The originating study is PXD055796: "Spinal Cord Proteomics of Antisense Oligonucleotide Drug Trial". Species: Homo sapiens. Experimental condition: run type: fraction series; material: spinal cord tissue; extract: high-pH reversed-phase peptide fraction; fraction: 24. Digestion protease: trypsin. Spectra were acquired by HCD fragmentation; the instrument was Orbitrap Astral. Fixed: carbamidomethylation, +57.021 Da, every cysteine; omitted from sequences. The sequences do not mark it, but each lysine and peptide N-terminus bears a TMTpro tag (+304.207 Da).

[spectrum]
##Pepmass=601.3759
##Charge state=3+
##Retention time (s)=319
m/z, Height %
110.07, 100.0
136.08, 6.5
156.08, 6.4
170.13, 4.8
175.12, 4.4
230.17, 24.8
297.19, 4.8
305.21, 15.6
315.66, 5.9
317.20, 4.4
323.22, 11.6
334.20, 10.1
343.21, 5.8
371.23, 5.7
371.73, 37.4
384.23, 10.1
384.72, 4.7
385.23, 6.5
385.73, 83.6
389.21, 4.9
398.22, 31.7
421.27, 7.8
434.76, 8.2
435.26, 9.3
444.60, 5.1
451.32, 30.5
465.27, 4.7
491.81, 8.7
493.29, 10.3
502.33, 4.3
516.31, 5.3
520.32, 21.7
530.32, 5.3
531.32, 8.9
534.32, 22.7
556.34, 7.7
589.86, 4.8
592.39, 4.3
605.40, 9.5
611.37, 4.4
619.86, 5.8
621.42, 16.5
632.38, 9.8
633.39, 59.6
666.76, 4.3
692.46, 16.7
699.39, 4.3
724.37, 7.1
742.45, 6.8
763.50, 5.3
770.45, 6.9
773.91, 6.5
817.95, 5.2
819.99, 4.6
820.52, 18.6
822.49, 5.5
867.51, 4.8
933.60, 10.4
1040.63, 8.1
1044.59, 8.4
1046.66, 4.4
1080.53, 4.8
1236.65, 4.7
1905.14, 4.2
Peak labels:
451.32  y1+ +K
621.42  y3+ +GL
692.46  y4+ +A
763.50  y5+ +A
820.52  y6+ +G
933.60  y7+ +L
534.32  b2+ +TQ
633.39  b3+ +V
770.45  b4+ +H
385.73  b4++
435.26  b5++ +V
491.81  b6++ +L
520.32  b7++ +G
619.86  b10++ +AAG
516.31  b2-H2O+
605.40  a3+
742.45  a4+
110.07  imm(H)
305.21  whole tag
ID: TQVHVLGAAGLK, secure
Modifications: only the fixed ones
Formula: C69[13C]14H142N18[15N]4O21
Precursor error: -0.7 ppm
Protein match: Calpain-5 (CAPN5, O15484)
Location: 519-530
Organism: Homo sapiens
Precursor neutral mass: 1801.106 Da
Termini: one end was not made by the enzyme
Order not shown by the fragments: T1-Q2